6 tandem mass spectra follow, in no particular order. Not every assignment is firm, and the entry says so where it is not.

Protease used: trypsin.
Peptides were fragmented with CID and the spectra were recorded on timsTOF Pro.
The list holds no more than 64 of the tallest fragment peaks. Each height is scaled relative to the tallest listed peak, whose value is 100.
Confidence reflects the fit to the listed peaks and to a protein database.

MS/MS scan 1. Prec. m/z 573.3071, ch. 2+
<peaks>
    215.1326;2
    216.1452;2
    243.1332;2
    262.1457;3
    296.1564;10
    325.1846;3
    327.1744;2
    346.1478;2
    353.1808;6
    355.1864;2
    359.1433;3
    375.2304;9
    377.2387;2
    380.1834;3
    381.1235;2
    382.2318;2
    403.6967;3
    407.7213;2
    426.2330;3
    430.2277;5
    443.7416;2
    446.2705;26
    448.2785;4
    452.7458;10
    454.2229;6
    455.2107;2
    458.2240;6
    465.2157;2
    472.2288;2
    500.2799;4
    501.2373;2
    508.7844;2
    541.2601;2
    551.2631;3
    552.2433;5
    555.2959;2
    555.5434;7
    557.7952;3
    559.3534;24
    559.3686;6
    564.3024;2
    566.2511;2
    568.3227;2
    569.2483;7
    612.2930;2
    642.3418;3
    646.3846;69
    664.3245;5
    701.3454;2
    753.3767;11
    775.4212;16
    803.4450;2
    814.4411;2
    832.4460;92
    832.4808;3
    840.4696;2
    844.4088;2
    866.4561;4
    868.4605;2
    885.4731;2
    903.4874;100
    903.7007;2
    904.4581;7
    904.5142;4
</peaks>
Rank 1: unidentified
Observed mass: 1144.600 Da

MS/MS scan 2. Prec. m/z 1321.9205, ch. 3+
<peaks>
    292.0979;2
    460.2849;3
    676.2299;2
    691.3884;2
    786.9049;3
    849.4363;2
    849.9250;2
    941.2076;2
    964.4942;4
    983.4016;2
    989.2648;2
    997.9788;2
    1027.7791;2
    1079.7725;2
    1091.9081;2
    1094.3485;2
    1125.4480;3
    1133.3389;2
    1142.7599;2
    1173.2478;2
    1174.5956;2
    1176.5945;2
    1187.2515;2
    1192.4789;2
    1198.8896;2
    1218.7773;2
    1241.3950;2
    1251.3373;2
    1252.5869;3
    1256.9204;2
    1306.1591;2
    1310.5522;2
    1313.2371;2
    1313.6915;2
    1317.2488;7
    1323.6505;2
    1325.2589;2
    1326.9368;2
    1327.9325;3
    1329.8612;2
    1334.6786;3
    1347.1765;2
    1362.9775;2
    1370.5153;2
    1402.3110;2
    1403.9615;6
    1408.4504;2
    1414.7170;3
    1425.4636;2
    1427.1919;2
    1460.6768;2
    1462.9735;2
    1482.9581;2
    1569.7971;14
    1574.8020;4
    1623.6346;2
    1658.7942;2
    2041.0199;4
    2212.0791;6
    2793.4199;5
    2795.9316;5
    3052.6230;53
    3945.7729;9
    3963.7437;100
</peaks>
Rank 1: unidentified
Observed mass: 3962.740 Da

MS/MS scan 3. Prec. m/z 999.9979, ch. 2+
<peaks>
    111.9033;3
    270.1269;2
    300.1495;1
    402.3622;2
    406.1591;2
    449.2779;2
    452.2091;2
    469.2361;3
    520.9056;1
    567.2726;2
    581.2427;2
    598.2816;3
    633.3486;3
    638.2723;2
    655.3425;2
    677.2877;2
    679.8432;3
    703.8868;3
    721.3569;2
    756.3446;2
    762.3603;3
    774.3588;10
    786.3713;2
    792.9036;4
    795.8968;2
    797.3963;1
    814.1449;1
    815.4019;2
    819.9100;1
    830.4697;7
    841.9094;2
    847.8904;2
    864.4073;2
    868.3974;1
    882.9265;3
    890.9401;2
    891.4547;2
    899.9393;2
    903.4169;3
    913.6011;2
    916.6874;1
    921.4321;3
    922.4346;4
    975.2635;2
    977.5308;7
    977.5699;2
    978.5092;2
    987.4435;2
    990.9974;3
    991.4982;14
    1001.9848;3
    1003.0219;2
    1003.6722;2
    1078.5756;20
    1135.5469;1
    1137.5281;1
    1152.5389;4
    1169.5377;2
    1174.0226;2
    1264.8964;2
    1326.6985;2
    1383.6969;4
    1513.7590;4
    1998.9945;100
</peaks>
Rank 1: LSQSAEGTFTFPADVTTVK 90%
Chemical formula: C89H139N21O31; Observed mass: 1997.981 Da; Cleavage: one end was not made by the enzyme; Order taken from the database: L1-S2, Q3-E6, P12-K19
Fragment matches:
<peaks>
    111.9033;3 "unassigned"
    270.1269;2 "unassigned"
    300.1495;1 "unassigned"
    402.3622;2 "unassigned"
    406.1591;2 "unassigned"
    449.2779;2 "unassigned"
    452.2091;2 "unassigned"
    469.2361;3 "b5-H2O"
    520.9056;1 "unassigned"
    567.2726;2 "unassigned"
    581.2427;2 "unassigned"
    598.2816;3 "b6-H2O"
    633.3486;3 "unassigned"
    638.2723;2 "unassigned"
    655.3425;2 "y12-NH3²⁺"
    677.2877;2 "unassigned"
    679.8432;3 "unassigned"
    703.8868;3 "unassigned"
    721.3569;2 "unassigned"
    756.3446;2 "b8-H2O"
    762.3603;3 "unassigned"
    774.3588;10 "b8"
    786.3713;2 "unassigned"
    792.9036;4 "unassigned"
    795.8968;2 "unassigned"
    797.3963;1 "unassigned"
    814.1449;1 "unassigned"
    815.4019;2 "unassigned"
    819.9100;1 "unassigned"
    830.4697;7 "y8"
    841.9094;2 "unassigned"
    847.8904;2 "unassigned"
    864.4073;2 "unassigned"
    868.3974;1 "unassigned"
    882.9265;3 "unassigned"
    890.9401;2 "y17-H2O²⁺"
    891.4547;2 "unassigned"
    899.9393;2 "y17²⁺"
    903.4169;3 "b9-H2O"
    913.6011;2 "unassigned"
    916.6874;1 "unassigned"
    921.4321;3 "b9"
    922.4346;4 "unassigned"
    975.2635;2 "unassigned"
    977.5308;7 "y9"
    977.5699;2 "unassigned"
    978.5092;2 "unassigned"
    987.4435;2 "unassigned"
    990.9974;3 "p-H2O²⁺"
    991.4982;14 "p-NH3²⁺"
    1001.9848;3 "unassigned"
    1003.0219;2 "unassigned"
    1003.6722;2 "unassigned"
    1078.5756;20 "y10"
    1135.5469;1 "unassigned"
    1137.5281;1 "unassigned"
    1152.5389;4 "b11-NH3"
    1169.5377;2 "b11"
    1174.0226;2 "unassigned"
    1264.8964;2 "unassigned"
    1326.6985;2 "y12"
    1383.6969;4 "y13"
    1513.7590;4 "unassigned"
    1998.9945;100 "p"
</peaks>

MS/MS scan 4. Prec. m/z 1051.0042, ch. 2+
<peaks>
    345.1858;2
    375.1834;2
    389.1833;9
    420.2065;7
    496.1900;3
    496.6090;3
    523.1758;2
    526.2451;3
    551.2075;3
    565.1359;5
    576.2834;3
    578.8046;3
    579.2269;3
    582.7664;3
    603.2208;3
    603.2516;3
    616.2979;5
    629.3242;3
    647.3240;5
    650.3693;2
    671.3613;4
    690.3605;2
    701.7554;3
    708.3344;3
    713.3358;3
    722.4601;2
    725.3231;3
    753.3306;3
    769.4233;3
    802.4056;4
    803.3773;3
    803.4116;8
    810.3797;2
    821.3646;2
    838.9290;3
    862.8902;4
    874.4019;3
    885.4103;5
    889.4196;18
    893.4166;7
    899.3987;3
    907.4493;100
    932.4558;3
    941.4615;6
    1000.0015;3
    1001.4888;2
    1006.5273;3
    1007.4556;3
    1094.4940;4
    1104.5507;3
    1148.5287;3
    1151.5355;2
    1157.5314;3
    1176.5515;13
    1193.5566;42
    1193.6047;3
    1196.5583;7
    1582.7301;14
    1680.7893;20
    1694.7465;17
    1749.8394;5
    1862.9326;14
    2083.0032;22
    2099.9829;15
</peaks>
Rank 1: no peptide assigned
Observed mass: 2099.994 Da

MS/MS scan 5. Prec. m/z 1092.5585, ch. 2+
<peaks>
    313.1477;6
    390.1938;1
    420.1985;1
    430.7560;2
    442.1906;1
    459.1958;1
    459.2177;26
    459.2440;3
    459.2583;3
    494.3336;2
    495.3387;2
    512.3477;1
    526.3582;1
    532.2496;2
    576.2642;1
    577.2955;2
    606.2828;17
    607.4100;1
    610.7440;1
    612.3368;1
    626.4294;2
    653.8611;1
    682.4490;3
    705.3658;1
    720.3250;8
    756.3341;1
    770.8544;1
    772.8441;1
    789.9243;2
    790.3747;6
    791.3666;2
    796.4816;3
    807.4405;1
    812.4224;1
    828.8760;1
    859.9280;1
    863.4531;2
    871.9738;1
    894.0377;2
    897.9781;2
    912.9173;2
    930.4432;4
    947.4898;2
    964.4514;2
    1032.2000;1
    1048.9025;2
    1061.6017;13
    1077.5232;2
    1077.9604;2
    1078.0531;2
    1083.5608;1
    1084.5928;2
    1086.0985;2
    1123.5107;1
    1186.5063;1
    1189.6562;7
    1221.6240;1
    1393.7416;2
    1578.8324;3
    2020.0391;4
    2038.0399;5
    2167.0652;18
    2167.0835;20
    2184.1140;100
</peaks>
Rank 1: VLLSVLGNHQGAGFANFPSQQ 99%
Chemical formula: C98H150N28O29; Observed mass: 2183.102 Da; Cleavage: one end was not made by the enzyme; Order taken from the database: V1-V5, L6-G7, H9-Q10, G11-A12, G13-F14, P18-Q20
Fragment matches:
<peaks>
    313.1477;6 "PSQ internal"
    390.1938;1 "unassigned"
    420.1985;1 "unassigned"
    430.7560;2 "unassigned"
    442.1906;1 "y4-NH3"
    459.1958;1 "unassigned"
    459.2177;26 "y4"
    459.2440;3 "unassigned"
    459.2583;3 "unassigned"
    494.3336;2 "b5-H2O"
    495.3387;2 "unassigned"
    512.3477;1 "b5"
    526.3582;1 "unassigned"
    532.2496;2 "unassigned"
    576.2642;1 "unassigned"
    577.2955;2 "unassigned"
    606.2828;17 "y5"
    607.4100;1 "b6-H2O"
    610.7440;1 "unassigned"
    612.3368;1 "unassigned"
    626.4294;2 "unassigned"
    653.8611;1 "unassigned"
    682.4490;3 "b7"
    705.3658;1 "unassigned"
    720.3250;8 "y6"
    756.3341;1 "unassigned"
    770.8544;1 "unassigned"
    772.8441;1 "unassigned"
    789.9243;2 "b16²⁺"
    790.3747;6 "unassigned"
    791.3666;2 "y7"
    796.4816;3 "b8"
    807.4405;1 "unassigned"
    812.4224;1 "unassigned"
    828.8760;1 "unassigned"
    859.9280;1 "unassigned"
    863.4531;2 "b17²⁺"
    871.9738;1 "unassigned"
    894.0377;2 "unassigned"
    897.9781;2 "unassigned"
    912.9173;2 "unassigned"
    930.4432;4 "unassigned"
    947.4898;2 "unassigned"
    964.4514;2 "unassigned"
    1032.2000;1 "unassigned"
    1048.9025;2 "unassigned"
    1061.6017;13 "b10"
    1077.5232;2 "unassigned"
    1077.9604;2 "unassigned"
    1078.0531;2 "unassigned"
    1083.5608;1 "p-H2O²⁺"
    1084.5928;2 "unassigned"
    1086.0985;2 "unassigned"
    1123.5107;1 "y11"
    1186.5063;1 "unassigned"
    1189.6562;7 "b12"
    1221.6240;1 "unassigned"
    1393.7416;2 "b14"
    1578.8324;3 "b16"
    2020.0391;4 "b20-H2O"
    2038.0399;5 "b20"
    2167.0652;18 "unassigned"
    2167.0835;20 "unassigned"
    2184.1140;100 "p"
</peaks>

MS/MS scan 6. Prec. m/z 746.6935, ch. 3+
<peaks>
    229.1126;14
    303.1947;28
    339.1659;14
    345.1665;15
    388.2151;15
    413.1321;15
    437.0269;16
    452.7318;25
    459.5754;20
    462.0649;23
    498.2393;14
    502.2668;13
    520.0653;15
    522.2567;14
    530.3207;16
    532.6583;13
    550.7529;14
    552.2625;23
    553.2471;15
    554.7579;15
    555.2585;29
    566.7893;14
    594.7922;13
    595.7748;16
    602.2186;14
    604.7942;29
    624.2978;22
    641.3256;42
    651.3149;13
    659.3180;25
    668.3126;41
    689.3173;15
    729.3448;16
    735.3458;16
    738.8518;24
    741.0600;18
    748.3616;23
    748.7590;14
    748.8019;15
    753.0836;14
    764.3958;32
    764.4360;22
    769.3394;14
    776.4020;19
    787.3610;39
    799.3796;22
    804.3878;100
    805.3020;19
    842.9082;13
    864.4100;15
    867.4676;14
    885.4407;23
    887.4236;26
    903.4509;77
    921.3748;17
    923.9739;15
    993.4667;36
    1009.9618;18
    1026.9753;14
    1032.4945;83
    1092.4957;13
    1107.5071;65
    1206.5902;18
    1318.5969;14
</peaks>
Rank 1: QGPTSVAYVEVNN(deam)NSM(ox)LNVGK 45%; or QGPTSVAYVEVNNN(deam)SM(ox)LNVGK 40%
The peaks do not settle the modification site.
Observed mass: 2237.059 Da
Fragment matches for the leading candidate:
<peaks>
    229.1126;14 "unassigned"
    303.1947;28 "unassigned"
    339.1659;14 "unassigned"
    345.1665;15 "unassigned"
    388.2151;15 "unassigned"
    413.1321;15 "unassigned"
    437.0269;16 "unassigned"
    452.7318;25 "unassigned"
    459.5754;20 "unassigned"
    462.0649;23 "unassigned"
    498.2393;14 "unassigned"
    502.2668;13 "unassigned"
    520.0653;15 "unassigned"
    522.2567;14 "unassigned"
    530.3207;16 "unassigned"
    532.6583;13 "unassigned"
    550.7529;14 "unassigned"
    552.2625;23 "unassigned"
    553.2471;15 "unassigned"
    554.7579;15 "unassigned"
    555.2585;29 "unassigned"
    566.7893;14 "unassigned"
    594.7922;13 "y11-H2O²⁺"
    595.7748;16 "unassigned"
    602.2186;14 "unassigned"
    604.7942;29 "unassigned"
    624.2978;22 "b7-NH3"
    641.3256;42 "b7"
    651.3149;13 "unassigned"
    659.3180;25 "unassigned"
    668.3126;41 "y12²⁺"
    689.3173;15 "unassigned"
    729.3448;16 "unassigned"
    735.3458;16 "unassigned"
    738.8518;24 "unassigned"
    741.0600;18 "unassigned"
    748.3616;23 "unassigned"
    748.7590;14 "unassigned"
    748.8019;15 "unassigned"
    753.0836;14 "unassigned"
    764.3958;32 "y7"
    764.4360;22 "unassigned"
    769.3394;14 "unassigned"
    776.4020;19 "unassigned"
    787.3610;39 "b8-NH3"
    799.3796;22 "y14²⁺"
    804.3878;100 "b8"
    805.3020;19 "unassigned"
    842.9082;13 "unassigned"
    864.4100;15 "unassigned"
    867.4676;14 "unassigned"
    885.4407;23 "b9-H2O"
    887.4236;26 "unassigned"
    903.4509;77 "b9"
    921.3748;17 "unassigned"
    923.9739;15 "unassigned"
    993.4667;36 "y9"
    1009.9618;18 "unassigned"
    1026.9753;14 "unassigned"
    1032.4945;83 "b10"
    1092.4957;13 "unassigned"
    1107.5071;65 "y10"
    1206.5902;18 "unassigned"
    1318.5969;14 "y12-NH3"
</peaks>